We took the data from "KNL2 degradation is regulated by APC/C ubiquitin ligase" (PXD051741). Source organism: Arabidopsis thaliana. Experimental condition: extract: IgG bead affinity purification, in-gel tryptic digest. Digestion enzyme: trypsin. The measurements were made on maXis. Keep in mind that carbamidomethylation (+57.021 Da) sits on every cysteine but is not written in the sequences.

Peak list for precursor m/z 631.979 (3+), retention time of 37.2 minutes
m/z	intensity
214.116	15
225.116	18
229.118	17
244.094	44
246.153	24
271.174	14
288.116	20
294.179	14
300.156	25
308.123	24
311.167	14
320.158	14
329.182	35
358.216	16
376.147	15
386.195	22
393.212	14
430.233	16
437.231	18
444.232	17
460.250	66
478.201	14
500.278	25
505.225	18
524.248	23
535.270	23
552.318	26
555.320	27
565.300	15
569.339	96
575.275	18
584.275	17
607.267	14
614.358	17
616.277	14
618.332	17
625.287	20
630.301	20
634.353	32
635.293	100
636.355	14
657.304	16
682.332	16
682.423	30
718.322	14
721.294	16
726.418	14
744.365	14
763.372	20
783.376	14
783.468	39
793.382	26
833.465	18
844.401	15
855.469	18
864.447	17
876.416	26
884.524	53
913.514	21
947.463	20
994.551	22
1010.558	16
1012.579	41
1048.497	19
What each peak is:
555.320 y5
913.514 y9
1010.558 y10
575.275 y16+++
721.294 b7
657.304 b7-CH4SO
947.463 prec++
Match: LGMGTNM(+15.99)YPSSALLGTHK
Estimated confidence: low
Lower-ranked matches: LGM(+15.99)GTNMYPSSALLGTHK (very low)
Neutral mass: 1892.915 Da